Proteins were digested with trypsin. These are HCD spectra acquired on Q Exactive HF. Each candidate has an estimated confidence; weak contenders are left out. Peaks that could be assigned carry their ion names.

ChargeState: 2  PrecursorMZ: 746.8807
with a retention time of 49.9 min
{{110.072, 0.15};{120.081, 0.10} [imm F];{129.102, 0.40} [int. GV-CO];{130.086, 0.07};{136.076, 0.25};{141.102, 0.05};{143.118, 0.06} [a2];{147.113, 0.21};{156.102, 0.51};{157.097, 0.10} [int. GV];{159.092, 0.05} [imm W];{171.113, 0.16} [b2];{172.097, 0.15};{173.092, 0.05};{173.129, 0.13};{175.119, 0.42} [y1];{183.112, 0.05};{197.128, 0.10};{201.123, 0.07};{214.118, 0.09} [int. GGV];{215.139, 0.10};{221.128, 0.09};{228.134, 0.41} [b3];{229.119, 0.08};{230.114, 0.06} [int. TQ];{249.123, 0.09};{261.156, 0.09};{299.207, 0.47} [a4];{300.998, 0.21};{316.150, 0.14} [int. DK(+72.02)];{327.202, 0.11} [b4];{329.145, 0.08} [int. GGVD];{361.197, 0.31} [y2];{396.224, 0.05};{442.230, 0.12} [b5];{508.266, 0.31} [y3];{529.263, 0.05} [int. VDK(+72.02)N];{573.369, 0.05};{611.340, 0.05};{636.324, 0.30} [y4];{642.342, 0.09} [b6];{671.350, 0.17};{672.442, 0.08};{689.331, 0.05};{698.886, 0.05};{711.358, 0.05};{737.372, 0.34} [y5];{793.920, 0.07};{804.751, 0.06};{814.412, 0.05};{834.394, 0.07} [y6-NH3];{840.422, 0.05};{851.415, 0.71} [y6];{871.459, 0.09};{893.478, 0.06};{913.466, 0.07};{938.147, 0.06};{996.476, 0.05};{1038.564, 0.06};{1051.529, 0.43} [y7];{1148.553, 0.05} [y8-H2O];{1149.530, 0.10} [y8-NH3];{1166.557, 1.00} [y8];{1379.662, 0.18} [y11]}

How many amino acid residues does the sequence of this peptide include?
Length: 12 residues.

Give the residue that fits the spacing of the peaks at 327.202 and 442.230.
Difference 115.028, in line with aspartate (D) (residue mass 115.027).

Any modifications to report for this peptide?
Yes. Present: lactylation on K6.

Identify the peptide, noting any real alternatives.
LGGVDK(+72.02)NTQFWR, probability 0.90

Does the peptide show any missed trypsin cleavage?
No missed cleavages.

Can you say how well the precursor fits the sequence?
-0.1 ppm, based on a calculated m/z of 746.8808.

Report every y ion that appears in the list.
y1, y2, y3, y4, y5, y6, y7, y8 and y11.

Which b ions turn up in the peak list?
b2, b3, b4, b5 and b6.